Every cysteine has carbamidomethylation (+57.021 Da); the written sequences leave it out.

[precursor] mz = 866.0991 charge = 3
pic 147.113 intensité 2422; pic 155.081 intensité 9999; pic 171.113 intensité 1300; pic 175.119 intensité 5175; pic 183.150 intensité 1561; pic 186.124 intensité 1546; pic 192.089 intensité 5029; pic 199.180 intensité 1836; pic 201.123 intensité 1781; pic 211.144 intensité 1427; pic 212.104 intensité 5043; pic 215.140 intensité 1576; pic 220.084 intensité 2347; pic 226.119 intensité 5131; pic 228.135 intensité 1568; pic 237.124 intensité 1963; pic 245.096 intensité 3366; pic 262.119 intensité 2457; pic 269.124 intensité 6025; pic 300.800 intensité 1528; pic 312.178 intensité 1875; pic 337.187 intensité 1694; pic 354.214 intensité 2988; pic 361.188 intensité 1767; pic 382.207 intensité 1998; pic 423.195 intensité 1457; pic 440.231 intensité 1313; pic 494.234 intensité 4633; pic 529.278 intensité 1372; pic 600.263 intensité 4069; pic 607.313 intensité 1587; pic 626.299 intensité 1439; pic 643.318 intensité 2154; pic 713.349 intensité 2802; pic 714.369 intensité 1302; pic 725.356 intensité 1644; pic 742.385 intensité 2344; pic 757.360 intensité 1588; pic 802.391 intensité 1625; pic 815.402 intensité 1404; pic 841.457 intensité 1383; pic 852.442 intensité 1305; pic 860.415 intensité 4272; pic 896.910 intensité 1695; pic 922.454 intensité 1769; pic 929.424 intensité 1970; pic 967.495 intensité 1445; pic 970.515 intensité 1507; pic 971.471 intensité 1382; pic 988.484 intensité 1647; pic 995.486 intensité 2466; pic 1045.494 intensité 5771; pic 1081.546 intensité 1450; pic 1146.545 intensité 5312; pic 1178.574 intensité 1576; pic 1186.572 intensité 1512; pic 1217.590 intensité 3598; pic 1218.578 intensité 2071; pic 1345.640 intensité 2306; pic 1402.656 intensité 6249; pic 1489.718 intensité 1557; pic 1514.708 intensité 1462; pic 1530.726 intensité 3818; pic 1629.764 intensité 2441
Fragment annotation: 155.081 -> b2; 1402.656 -> y13; 269.124 -> PNG internal; 1045.494 -> y8; 1146.545 -> y9; 175.119 -> y1; 226.119 -> b3; 212.104 -> PN internal; 494.234 -> b6; 860.415 -> y6; 600.263 -> y4; 1530.726 -> y14; 1217.590 -> y10; 713.349 -> y5; 995.486 -> y18++; 262.119 -> FN internal; 1629.764 -> y15; 1345.640 -> y12; 643.318 -> PNGLFN internal; 382.207 -> PNGL internal; 312.178 -> y2; 361.188 -> FNV internal; 988.484 -> y7; 757.360 -> y14-NH3++; 607.313 -> b7; 228.135 -> VQ internal; 967.495 -> b10; 815.402 -> y15++; 971.471 -> y7-NH3; 529.278 -> PNGLF internal; 440.231 -> y3; 171.113 -> GL internal
Peptide candidates:
  [Delta:H(2)C(2)]-AGAPNGLFNVVQGGAATGQFLCQHR, high, 90%
Theoretical neutral mass: 2595.2765 Da
Mass error: -0.4 ppm
Explained intensity: 63%
Bond coverage: 18 of 24
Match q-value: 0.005
Precursor neutral mass: 2595.275 Da
Stretches of unproven order: A1-G2, P4-G6, F8-V10, G14-A15

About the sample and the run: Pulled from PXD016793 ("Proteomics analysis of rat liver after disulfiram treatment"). The sample is from Rattus norvegicus. Sample details: strain: Sprague-Dawley; material: liver; treatment: disulfiram; dose: 100 mg/kg body weight; medium: standard diet; time: 12 weeks. The digesting enzyme was trypsin. Tandem mass spectra were obtained on Q Exactive by means of HCD fragmentation.